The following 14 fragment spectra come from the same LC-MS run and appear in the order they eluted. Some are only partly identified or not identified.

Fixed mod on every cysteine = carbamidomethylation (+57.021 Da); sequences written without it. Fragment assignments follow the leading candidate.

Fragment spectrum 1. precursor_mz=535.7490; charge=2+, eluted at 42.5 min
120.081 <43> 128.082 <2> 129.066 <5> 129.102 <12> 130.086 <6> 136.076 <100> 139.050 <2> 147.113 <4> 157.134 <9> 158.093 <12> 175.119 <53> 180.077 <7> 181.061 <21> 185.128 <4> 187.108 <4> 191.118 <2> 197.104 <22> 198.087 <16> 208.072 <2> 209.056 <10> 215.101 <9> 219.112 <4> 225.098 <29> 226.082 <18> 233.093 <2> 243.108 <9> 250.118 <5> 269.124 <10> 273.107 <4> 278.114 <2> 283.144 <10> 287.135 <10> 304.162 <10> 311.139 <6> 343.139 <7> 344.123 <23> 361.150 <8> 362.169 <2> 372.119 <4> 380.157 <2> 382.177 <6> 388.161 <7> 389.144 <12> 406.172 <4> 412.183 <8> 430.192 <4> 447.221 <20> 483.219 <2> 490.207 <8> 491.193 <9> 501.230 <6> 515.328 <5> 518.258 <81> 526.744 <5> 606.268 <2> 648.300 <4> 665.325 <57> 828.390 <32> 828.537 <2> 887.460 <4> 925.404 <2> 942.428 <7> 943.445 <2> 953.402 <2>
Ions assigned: 175.119 y1 +R; 304.162 y2 +E; 447.221 y3 +E(+14.02); 518.258 y4 +A; 665.325 y5 +F; 828.390 y6 +Y; 942.428 y7 +N; 243.108 b2 +QN; 406.172 b3 +Y; 158.093 y1-NH3; 287.135 y2-NH3; 430.192 y3-NH3; 501.230 y4-NH3; 648.300 y5-NH3; 925.404 y7-NH3; 225.098 b2-H2O; 226.082 b2-NH3; 388.161 b3-H2O; 389.144 b3-NH3; 606.268 b5-H2O; 526.744 p-H2O 2+; 187.108 internal AE(+14.02)-CO; 191.118 internal FA-CO; 215.101 internal AE(+14.02); 219.112 internal FA; 250.118 internal NY-CO; 273.107 internal E(+14.02)E; 278.114 internal NY; 283.144 internal YF-CO; 311.139 internal YF; 362.169 internal FAE(+14.02); 382.177 internal YFA; 120.081 imm F; 136.076 imm Y
Call: QNYFAE(+14.02)ER, probability 0.90

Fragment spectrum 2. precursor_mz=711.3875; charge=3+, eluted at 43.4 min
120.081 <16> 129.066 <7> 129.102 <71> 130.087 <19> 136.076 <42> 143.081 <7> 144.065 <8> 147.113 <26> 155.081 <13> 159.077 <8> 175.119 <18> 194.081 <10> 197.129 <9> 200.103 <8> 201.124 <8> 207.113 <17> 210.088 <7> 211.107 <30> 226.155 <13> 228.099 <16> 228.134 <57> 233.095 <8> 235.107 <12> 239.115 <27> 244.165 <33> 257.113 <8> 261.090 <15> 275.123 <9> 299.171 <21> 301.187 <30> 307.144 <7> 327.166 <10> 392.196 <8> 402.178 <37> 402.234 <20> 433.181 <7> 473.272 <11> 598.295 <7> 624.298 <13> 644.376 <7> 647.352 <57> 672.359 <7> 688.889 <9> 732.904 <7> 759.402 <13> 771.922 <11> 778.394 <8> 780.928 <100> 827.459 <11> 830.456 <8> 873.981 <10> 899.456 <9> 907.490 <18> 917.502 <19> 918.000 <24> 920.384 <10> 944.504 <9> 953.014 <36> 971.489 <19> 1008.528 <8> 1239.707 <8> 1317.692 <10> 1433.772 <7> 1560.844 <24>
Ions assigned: 147.113 y1 +K; 244.165 y2 +P; 301.187 y3 +G; 402.234 y4 +T; 473.272 y5 +A; 827.459 y9; 1239.707 y12 +LE(+14.02)R; 688.889 y13 2+ +H; 780.928 y15 2+ +PS; 873.981 y17 2+ +SV; 917.502 y18 2+ +S; 953.014 y19 2+ +A; 228.134 b2 +VQ; 299.171 b3 +A; 129.102 y1-H2O; 130.087 y1-NH3; 226.155 y2-H2O; 771.922 y15-H2O 2+; 944.504 y19-NH3 2+; 1008.528 y20-NH3 2+; 211.107 b2-NH3; 907.490 b18-H2O 2+; 155.081 internal GP; 159.077 internal AS; 197.129 internal VP; 200.103 internal QA; 327.166 internal ATGP; 918.000 y18 2+ iso1
Call: VQASSVPSHLE(+14.02)RPSAVATGPK, probability 0.85

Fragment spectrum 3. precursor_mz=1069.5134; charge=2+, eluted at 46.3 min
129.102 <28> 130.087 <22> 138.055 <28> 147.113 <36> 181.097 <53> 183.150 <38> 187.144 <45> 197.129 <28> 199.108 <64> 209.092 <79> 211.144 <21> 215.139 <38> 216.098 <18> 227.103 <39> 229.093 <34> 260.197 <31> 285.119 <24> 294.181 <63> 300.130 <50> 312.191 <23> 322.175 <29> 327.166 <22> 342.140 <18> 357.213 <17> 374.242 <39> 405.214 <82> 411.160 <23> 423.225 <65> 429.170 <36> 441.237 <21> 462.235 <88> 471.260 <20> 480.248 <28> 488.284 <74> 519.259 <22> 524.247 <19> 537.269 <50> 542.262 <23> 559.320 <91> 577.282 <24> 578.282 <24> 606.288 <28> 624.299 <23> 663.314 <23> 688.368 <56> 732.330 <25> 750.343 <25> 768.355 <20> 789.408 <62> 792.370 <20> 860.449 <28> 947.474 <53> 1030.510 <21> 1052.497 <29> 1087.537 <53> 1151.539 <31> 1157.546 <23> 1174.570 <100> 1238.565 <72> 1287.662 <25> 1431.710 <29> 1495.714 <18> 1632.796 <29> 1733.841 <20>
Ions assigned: 147.113 y1 +K; 260.197 y2 +L; 374.242 y3 +N; 488.284 y4 +N; 559.320 y5 +A; 688.368 y6 +E; 789.408 y7 +T; 860.449 y8 +A; 947.474 y9 +S; 1151.539 y11 +GM(+15.99); 1238.565 y12 +S; 1495.714 y15 +GSI; 227.103 b2 +EP; 441.237 b4 +IT; 129.102 y1-H2O; 130.087 y1-NH3; 357.213 y3-NH3; 471.260 y4-NH3; 1087.537 y11-CH4SO; 1174.570 y12-CH4SO; 1287.662 y13-CH4SO; 1431.710 y15-CH4SO; 1733.841 y19-CH4SO; 209.092 b2-H2O; 322.175 b3-H2O; 423.225 b4-H2O; 480.248 b5-H2O; 537.269 b6-H2O; 624.299 b7-H2O; 768.355 b9-H2O; 199.108 a2; 312.191 a3; 183.150 internal PI-CO; 187.144 internal IT-CO; 197.129 internal IT-H2O; 211.144 internal PI; 215.139 internal IT; 216.098 internal TGG; 229.093 internal NN; 300.130 internal ANN; 429.170 internal EANN
Call: EPITGGSGSISGM(+15.99)SATEANNLK at M+1, probability 0.99

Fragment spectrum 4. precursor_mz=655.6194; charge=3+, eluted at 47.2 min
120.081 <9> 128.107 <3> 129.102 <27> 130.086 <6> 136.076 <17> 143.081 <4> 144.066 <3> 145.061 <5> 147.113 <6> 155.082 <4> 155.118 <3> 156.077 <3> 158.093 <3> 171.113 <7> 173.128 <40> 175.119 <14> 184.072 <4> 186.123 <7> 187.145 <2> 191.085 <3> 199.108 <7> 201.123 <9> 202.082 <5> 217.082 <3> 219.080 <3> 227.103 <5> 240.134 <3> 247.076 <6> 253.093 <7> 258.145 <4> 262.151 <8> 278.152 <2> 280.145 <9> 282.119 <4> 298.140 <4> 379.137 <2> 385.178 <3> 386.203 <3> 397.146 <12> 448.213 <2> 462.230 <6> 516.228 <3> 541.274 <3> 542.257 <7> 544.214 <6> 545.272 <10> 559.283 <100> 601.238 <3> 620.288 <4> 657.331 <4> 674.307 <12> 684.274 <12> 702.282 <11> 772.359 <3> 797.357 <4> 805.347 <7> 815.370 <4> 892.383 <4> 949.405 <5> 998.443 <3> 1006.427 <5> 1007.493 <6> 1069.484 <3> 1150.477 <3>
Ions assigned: 175.119 y1 +R; 262.151 y2 +S; 462.230 y4 +GE(+14.02); 559.283 y5 +P; 280.145 y5 2+; 674.307 y6 +D; 805.347 y7 +M; 892.383 y8 +S; 949.405 y9 +G; 1006.427 y10 +G; 1150.477 y12 +GS; 145.061 b2 +GS; 282.119 b3 +H; 397.146 b4 +D; 544.214 b5 +F; 601.238 b6 +G; 702.282 b7 +T; 815.370 b8 +I; 158.093 y1-NH3; 541.274 y5-H2O; 542.257 y5-NH3; 379.137 b4-H2O; 684.274 b7-H2O; 797.357 b8-H2O; 155.082 internal PG; 171.113 internal IG; 184.072 internal GSG-H2O; 191.085 internal SM-CO; 202.082 internal GSG; 219.080 internal SM; 240.134 internal IGS-H2O; 247.076 internal MD; 253.093 internal HD; 258.145 internal IGS; 298.140 internal PGE(+14.02); 120.081 imm F
Call: GSHDFGTIGSGGSMDPGE(+14.02)SR, probability 0.85

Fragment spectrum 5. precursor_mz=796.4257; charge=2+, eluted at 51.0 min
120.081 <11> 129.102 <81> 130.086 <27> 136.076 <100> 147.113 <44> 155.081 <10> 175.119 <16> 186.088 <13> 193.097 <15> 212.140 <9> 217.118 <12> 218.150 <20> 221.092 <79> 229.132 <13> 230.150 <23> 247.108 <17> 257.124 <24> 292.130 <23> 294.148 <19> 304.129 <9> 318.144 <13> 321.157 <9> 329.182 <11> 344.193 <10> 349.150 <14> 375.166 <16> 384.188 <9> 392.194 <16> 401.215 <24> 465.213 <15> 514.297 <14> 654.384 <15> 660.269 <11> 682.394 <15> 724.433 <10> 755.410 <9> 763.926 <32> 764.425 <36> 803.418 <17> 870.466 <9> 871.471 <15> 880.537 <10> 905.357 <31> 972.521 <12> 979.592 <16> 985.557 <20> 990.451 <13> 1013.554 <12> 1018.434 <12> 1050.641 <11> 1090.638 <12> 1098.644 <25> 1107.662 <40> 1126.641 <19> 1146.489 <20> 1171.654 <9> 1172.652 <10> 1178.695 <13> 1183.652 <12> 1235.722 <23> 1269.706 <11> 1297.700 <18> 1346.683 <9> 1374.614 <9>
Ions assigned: 147.113 y1 +K; 294.148 y2 +M(+15.99); 465.213 y4 +GN; 1171.654 y11; 221.092 b2 +YG; 292.130 b3 +A; 349.150 b4 +G; 803.418 b9; 1013.554 b11 +PI; 1126.641 b12 +I; 1183.652 b13 +G; 1297.700 b14 +N; 129.102 y1-H2O; 130.086 y1-NH3; 230.150 y2-CH4SO; 344.193 y3-CH4SO; 401.215 y4-CH4SO; 514.297 y5-CH4SO; 724.433 y7-CH4SO; 880.537 y8-CH4SO; 1050.641 y10-CH4SO; 1107.662 y11-CH4SO; 1178.695 y12-CH4SO; 1235.722 y13-CH4SO; 193.097 a2; 321.157 a4; 985.557 a11; 1098.644 a12; 1269.706 a14; 763.926 p-CH4SO 2+; 186.088 internal GAG; 257.124 internal GAGA; 136.076 imm Y; 764.425 p-CH4SO 2+ iso1; 1172.652 y11 iso1
Call: YGAGAGAVRPIIGNM(+15.99)K at M+1, probability 0.99

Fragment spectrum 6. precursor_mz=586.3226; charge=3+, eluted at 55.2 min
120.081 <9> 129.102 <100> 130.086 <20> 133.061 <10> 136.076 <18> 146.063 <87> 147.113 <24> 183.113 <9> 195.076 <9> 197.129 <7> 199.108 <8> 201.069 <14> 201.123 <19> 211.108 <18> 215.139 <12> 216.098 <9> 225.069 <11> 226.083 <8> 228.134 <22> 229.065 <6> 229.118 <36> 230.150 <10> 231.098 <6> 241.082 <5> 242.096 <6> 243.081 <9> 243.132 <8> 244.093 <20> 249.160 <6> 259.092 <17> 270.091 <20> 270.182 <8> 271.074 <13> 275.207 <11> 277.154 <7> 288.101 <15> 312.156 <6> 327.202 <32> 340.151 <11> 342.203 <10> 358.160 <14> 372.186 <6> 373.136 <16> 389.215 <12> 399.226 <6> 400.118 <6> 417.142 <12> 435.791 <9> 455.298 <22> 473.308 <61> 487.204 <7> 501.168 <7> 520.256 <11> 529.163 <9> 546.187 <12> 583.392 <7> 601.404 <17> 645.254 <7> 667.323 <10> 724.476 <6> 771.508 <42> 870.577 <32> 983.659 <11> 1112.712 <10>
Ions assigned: 147.113 y1 +K; 275.207 y2 +K; 473.308 y4 +PT; 601.404 y5 +K; 771.508 y7 +GI; 870.577 y8 +V; 435.791 y8 2+; 983.659 y9 +I; 1112.712 y10 +E; 288.101 b2 +(+42.01)-MN; 417.142 b3 +E; 546.187 b4 +E; 645.254 b5 +V; 129.102 y1-H2O; 130.086 y1-NH3; 455.298 y4-H2O; 583.392 y5-H2O; 270.091 b2-H2O; 271.074 b2-NH3; 400.118 b3-NH3; 529.163 b4-NH3; 146.063 a1; 199.108 internal PT; 201.123 internal EV-CO; 211.108 internal EV-H2O; 215.139 internal EI-CO; 216.098 internal NE-CO; 226.083 internal NE-H2O; 229.118 internal EV; 230.150 internal TK; 231.098 internal EE-CO; 241.082 internal EE-H2O; 243.132 internal EI; 244.093 internal NE; 259.092 internal EE; 270.182 internal IVG; 327.202 internal KPT; 340.151 internal EEV-H2O; 342.203 internal VEI; 358.160 internal EEV; 373.136 internal NEE; 399.226 internal EIVG; 487.204 internal EEVE
Call: (+42.01)-MNEEVEIVGIKPTKK, probability 0.80

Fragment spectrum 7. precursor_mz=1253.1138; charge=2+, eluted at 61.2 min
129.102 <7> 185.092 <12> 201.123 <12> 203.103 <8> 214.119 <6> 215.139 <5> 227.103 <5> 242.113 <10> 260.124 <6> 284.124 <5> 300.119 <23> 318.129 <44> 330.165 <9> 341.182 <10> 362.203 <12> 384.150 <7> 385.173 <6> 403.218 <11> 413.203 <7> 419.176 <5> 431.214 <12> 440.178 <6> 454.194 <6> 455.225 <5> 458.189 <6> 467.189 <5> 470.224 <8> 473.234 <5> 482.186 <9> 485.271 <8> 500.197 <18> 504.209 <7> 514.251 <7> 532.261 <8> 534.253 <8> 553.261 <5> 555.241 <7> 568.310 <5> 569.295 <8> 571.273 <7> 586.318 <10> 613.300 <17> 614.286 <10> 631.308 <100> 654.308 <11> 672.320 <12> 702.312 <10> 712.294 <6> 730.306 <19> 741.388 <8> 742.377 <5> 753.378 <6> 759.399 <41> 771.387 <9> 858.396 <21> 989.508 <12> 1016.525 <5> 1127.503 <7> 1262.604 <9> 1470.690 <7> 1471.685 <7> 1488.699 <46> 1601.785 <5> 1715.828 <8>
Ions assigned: 362.203 y3 +NTK; 534.253 y5 +GD; 631.308 y6 +P; 759.399 y7 +K; 989.508 y9 +MV; 1262.604 y12 +GTD; 1488.699 y14 +PE; 1601.785 y15 +L; 1715.828 y16 +N; 203.103 b2 +TT; 318.129 b3 +D; 431.214 b4 +I; 532.261 b5 +T; 1016.525 b10; 129.102 y1-H2O; 741.388 y7-H2O; 742.377 y7-NH3; 1470.690 y14-H2O; 1471.685 y14-NH3; 185.092 b2-H2O; 300.119 b3-H2O; 413.203 b4-H2O; 514.251 b5-H2O; 571.273 b6-H2O; 672.320 b7-H2O; 771.387 b8-H2O; 403.218 a4; 201.123 internal TV; 214.119 internal VN; 215.139 internal IT; 227.103 internal PE; 242.113 internal TGT-H2O; 260.124 internal TGT; 284.124 internal PEG; 330.165 internal TDI; 384.150 internal PGDN; 385.173 internal PEGT; 500.197 internal PEGTD
Call: TTDITGTVNLPEGTDMVKPGDNTK at M+1, probability 0.99

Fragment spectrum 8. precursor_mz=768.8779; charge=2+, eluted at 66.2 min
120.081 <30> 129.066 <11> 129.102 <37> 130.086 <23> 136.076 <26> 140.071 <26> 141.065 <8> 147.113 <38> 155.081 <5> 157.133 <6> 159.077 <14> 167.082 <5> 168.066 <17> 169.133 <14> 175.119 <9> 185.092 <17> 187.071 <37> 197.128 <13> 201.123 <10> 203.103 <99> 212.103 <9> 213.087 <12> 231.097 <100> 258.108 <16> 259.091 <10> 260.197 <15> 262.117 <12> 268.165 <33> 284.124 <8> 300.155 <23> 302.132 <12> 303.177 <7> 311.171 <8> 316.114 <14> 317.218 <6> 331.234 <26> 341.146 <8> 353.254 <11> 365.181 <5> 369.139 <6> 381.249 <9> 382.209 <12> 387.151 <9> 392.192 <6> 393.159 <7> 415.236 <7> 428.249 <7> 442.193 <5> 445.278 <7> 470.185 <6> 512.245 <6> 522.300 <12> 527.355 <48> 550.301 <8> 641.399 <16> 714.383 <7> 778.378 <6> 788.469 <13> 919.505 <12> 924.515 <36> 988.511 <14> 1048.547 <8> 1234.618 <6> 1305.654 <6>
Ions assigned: 147.113 y1 +K; 260.197 y2 +I; 331.234 y3 +A; 527.355 y5 +PV; 641.399 y6 +N; 788.469 y7 +F; 919.505 y8 +M; 1048.547 y9 +E; 1234.618 y11 +GE; 1305.654 y12 +A; 231.097 b2 +TE; 302.132 b3 +A; 129.102 y1-H2O; 130.086 y1-NH3; 213.087 b2-H2O; 284.124 b3-H2O; 341.146 b4-H2O; 470.185 b5-H2O; 203.103 a2; 129.066 internal AG; 159.077 internal GE-CO; 169.133 internal PV-CO; 187.071 internal GE; 197.128 internal PV; 212.103 internal NP; 258.108 internal EAG; 259.091 internal EE; 262.117 internal FN; 268.165 internal PVA; 311.171 internal NPV; 316.114 internal GEE; 381.249 internal PVAI; 382.209 internal NPVA; 387.151 internal EAGE; 393.159 internal MFN; 120.081 imm F
Call: TEAGEEMFNPVAIK at M+1, probability 0.99

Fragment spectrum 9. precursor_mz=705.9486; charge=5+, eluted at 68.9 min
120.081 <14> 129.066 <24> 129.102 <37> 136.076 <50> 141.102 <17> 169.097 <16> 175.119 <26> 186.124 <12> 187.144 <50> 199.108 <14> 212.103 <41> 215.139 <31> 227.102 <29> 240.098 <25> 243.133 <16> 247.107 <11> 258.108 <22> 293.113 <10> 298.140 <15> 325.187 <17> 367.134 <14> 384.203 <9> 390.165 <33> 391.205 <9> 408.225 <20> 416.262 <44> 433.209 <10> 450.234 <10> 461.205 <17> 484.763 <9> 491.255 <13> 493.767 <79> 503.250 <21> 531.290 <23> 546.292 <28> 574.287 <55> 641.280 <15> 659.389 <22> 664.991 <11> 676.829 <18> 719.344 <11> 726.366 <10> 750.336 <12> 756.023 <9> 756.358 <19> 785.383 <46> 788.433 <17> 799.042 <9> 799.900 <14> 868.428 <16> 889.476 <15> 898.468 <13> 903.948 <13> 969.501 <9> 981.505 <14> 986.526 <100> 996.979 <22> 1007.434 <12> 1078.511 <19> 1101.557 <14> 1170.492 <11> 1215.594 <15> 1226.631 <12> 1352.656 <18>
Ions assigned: 175.119 y1 +R; 416.262 y3 +IQ; 531.290 y4 +D; 659.389 y5 +K; 788.433 y6 +E; 889.476 y7 +T; 986.526 y8 +P; 493.767 y8 2+; 1101.557 y9 +D; 1215.594 y10 +N; 1352.656 y11 +H; 676.829 y11 2+; 726.366 y12 2+ +V; 799.900 y13 2+ +F; 868.428 y14 2+ +H; 903.948 y15 2+ +A; 996.979 y17 2+ +GE; 664.991 y17 3+; 1078.511 y18 2+ +Y; 719.344 y18 3+; 169.097 b2 +AP; 298.140 b3 +E; 461.205 b4 +Y; 574.287 b5 +L; 785.383 b7 +PN; 898.468 b8 +L; 969.501 y8-NH3; 484.763 y8-H2O 2+; 981.505 b9-H2O; 141.102 a2; 433.209 a4; 546.292 a5; 187.144 internal LT-CO; 199.108 internal PT; 212.103 internal PN; 215.139 internal LT; 227.102 internal PE; 240.098 internal EQ-H2O; 243.133 internal IE; 258.108 internal EQ; 293.113 internal EY; 325.187 internal LPN; 367.134 internal HND; 384.203 internal HFV; 390.165 internal PEY; 503.250 internal PEYL; 120.081 imm F; 136.076 imm Y
Call: APEYLPNLTIEQYGEAHFVHNDPTEKDIQR at M+1, probability 0.98

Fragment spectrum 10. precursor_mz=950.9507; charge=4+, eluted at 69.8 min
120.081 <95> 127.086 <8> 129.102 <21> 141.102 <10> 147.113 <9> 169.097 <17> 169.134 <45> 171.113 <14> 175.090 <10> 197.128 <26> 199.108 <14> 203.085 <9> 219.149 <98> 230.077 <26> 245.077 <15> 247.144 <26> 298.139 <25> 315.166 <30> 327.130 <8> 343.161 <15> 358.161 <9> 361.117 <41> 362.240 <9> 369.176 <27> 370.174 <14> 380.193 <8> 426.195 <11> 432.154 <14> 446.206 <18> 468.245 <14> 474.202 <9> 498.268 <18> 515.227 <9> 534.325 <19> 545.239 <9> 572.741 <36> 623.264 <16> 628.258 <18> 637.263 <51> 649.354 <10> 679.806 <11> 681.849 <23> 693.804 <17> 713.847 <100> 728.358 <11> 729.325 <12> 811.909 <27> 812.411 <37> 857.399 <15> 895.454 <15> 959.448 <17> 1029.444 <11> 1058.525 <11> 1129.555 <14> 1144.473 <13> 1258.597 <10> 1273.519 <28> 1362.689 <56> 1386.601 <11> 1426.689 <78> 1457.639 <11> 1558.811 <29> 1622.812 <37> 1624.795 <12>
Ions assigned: 147.113 y1 +K; 362.240 y3 +SK; 534.325 y5 +TA; 649.354 y6 +D; 812.411 y7 +Y; 959.448 y8 +M(+15.99); 1058.525 y9 +V; 1129.555 y10 +A; 1258.597 y11 +E; 1426.689 y13 +PA; 713.847 y13 2+; 1622.812 y15 +PV; 811.909 y15 2+; 247.144 b2 +FV; 129.102 y1-H2O; 895.454 y8-CH4SO; 1362.689 y13-CH4SO; 681.849 y13-CH4SO 2+; 1558.811 y15-CH4SO; 219.149 a2; 141.102 internal PA-CO; 169.097 internal PA; 169.134 internal VP-CO; 171.113 internal AV; 175.090 internal AM-CO; 197.128 internal VP; 199.108 internal PT; 203.085 internal AM; 230.077 internal GGD; 245.077 internal DE; 298.139 internal PAE; 343.161 internal GGDI; 358.161 internal DEL; 361.117 internal MGGD; 369.176 internal PAEA; 370.174 internal PTGN; 468.245 internal PAEAV; 498.268 internal PTGNK; 120.081 imm F
Call: FVPTGNKTEEGDDELAMGGDIPVPAEAVM(+15.99)YDTASKK at M+2, probability 0.90

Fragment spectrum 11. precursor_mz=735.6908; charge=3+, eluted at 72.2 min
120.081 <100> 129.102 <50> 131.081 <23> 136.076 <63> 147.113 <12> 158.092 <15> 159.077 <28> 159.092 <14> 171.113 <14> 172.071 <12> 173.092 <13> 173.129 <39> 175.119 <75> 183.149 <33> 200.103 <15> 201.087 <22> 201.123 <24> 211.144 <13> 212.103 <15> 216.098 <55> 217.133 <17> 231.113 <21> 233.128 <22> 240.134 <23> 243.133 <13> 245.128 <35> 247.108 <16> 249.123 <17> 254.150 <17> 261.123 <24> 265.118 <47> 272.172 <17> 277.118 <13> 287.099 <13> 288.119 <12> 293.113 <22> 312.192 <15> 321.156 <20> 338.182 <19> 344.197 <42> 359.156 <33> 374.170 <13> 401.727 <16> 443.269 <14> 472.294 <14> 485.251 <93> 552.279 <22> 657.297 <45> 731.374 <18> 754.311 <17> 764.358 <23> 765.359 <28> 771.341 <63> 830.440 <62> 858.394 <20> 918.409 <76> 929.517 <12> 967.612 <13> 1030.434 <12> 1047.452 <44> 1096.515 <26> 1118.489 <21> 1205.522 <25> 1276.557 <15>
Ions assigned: 175.119 y1 +R; 338.182 y2 +Y; 485.251 y3 +F; 657.297 y5 +GD; 771.341 y6 +N; 918.409 y7 +F; 1047.452 y8 +E; 1118.489 y9 +A; 1205.522 y10 +S; 1276.557 y11 +A; 216.098 b2 +TN; 359.156 b3 +E(+14.02); 731.374 b6 +KPF; 830.440 b7 +V; 929.517 b8 +V; 158.092 y1-NH3; 321.156 y2-NH3; 754.311 y6-NH3; 1030.434 y8-NH3; 131.081 internal AS-CO; 159.077 internal AS; 171.113 internal VA; 172.071 internal NG; 173.092 internal AE-CO; 201.087 internal AE; 217.133 internal PF-CO; 245.128 internal PF; 249.123 internal EF-CO; 277.118 internal EF; 287.099 internal NGD; 288.119 internal SAE; 344.197 internal PFV; 443.269 internal PFVV; 472.294 internal KPFV; 120.081 imm F; 136.076 imm Y
Call: TNE(+14.02)KPFVVASAEFNGDFYR, probability 0.90

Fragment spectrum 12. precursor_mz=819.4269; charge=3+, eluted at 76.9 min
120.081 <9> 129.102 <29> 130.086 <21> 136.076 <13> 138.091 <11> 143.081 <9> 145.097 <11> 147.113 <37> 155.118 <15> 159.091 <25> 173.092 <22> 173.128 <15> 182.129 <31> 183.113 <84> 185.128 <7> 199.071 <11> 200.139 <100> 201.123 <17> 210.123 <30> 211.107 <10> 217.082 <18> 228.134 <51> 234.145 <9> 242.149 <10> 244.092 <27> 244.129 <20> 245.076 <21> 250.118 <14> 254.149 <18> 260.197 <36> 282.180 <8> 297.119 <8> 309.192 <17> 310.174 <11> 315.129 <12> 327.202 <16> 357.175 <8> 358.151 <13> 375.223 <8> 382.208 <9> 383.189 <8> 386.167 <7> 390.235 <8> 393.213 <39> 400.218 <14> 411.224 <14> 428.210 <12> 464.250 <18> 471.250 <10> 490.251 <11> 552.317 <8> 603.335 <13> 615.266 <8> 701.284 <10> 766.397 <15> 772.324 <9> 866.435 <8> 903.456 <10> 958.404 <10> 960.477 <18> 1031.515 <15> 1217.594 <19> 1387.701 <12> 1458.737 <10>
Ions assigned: 147.113 y1 +K; 260.197 y2 +I; 375.223 y3 +D; 490.251 y4 +D; 603.335 y5 +I; 766.397 y6 +Y; 903.456 y7 +H; 960.477 y8 +G; 1031.515 y9 +A; 1217.594 y10 +W; 1387.701 y12 +GI; 1458.737 y13 +A; 228.134 b2 +QV; 327.202 b3 +V; 129.102 y1-H2O; 130.086 y1-NH3; 210.123 b2-H2O; 211.107 b2-NH3; 309.192 b3-H2O; 310.174 b3-NH3; 411.224 b4-NH3; 552.317 b6-H2O; 866.435 b10-H2O; 200.139 a2; 143.081 internal AA; 145.097 internal TA-CO; 173.092 internal TA; 173.128 internal VT-CO; 183.113 internal VT-H2O; 185.128 internal AL; 201.123 internal VT; 242.149 internal GAL; 244.092 internal ADG; 244.129 internal TAA; 315.129 internal AADG; 357.175 internal DGAL; 358.151 internal GHY; 136.076 imm Y; 159.091 imm W
Call: QVVTAAADGALAGIWAGHYIDDIK at M+1, probability 0.99

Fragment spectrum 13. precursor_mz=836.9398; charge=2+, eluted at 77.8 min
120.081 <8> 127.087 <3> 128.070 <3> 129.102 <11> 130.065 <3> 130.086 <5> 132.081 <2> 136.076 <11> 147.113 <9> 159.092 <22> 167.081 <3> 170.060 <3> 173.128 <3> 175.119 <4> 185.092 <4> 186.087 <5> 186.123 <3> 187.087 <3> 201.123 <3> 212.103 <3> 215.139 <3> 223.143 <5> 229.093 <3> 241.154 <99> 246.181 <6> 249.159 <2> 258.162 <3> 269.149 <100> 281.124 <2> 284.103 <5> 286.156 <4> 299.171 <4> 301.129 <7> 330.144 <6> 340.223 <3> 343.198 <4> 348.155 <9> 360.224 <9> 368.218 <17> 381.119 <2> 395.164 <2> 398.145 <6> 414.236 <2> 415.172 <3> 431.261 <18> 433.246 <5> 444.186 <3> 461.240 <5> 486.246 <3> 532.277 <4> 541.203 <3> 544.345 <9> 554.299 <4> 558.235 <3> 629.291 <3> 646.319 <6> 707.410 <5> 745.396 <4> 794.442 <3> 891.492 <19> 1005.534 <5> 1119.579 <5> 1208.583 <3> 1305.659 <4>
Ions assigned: 147.113 y1 +K; 246.181 y2 +V; 360.224 y3 +N; 431.261 y4 +A; 544.345 y5 +I; 707.410 y6 +Y; 794.442 y7 +S; 891.492 y8 +P; 1005.534 y9 +N; 1119.579 y10 +N; 1305.659 y11 +W; 269.149 b2 +(+26.02)-EL; 368.218 b3 +V; 554.299 b4 +W; 129.102 y1-H2O; 130.086 y1-NH3; 343.198 y3-NH3; 414.236 y4-NH3; 128.070 a1; 241.154 a2; 340.223 a3; 167.081 internal PS-H2O; 185.092 internal PS; 186.087 internal AN; 212.103 internal NP; 229.093 internal NN; 258.162 internal VW-CO; 286.156 internal VW; 299.171 internal IAN; 301.129 internal WN; 330.144 internal PSY-H2O; 348.155 internal PSY; 415.172 internal WNN; 461.240 internal PSYI; 532.277 internal PSYIA; 646.319 internal PSYIAN; 136.076 imm Y; 159.092 imm W
Call: (+26.02)-ELVWNNPSYIANVK, probability 0.90

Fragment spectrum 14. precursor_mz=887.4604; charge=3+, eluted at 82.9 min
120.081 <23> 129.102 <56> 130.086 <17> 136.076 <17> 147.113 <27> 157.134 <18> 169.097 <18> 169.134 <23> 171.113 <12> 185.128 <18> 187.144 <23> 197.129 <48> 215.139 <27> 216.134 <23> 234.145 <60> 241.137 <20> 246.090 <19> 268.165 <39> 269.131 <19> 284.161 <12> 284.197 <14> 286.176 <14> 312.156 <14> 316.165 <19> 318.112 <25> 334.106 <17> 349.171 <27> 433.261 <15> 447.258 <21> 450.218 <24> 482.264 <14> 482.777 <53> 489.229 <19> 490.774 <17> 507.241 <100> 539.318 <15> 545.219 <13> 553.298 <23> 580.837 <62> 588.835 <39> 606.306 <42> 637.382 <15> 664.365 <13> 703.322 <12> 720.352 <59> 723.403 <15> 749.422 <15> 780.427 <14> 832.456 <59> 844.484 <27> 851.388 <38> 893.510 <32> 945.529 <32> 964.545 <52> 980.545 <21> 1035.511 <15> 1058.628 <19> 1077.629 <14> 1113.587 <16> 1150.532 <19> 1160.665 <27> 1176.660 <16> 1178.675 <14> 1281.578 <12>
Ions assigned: 147.113 y1 +K; 234.145 y2 +S; 349.171 y3 +D; 450.218 y4 +T; 507.241 y5 +G; 606.306 y6 +V; 720.352 y7 +N; 851.388 y8 +M; 1035.511 y10 +AL; 1150.532 y11 +D; 1281.578 y12 +M; 171.113 b2 +LG; 129.102 y1-H2O; 130.086 y1-NH3; 216.134 y2-H2O; 489.229 y5-H2O; 703.322 y7-NH3; 482.264 b10-H2O 2+; 268.165 internal ALT-H2O; 286.176 internal ALT; 312.156 internal PVD; 318.112 internal AMD; 553.298 internal PVDGLA
Call: LGSK(+43.01)PVDGLALTLAMDALMNVGTDSK, probability 0.15; else (+43.01)-LGSKPVDGLALTLAMDALMNVGTDSK, probability 0.15

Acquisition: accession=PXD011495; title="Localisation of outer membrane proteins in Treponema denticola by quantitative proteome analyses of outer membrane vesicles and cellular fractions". The biological material was derived from Treponema denticola ATCC 35405. Recorded for this sample: strain: ATCC 35405. The proteins were cleaved with trypsin. The peptides were measured on Q Exactive.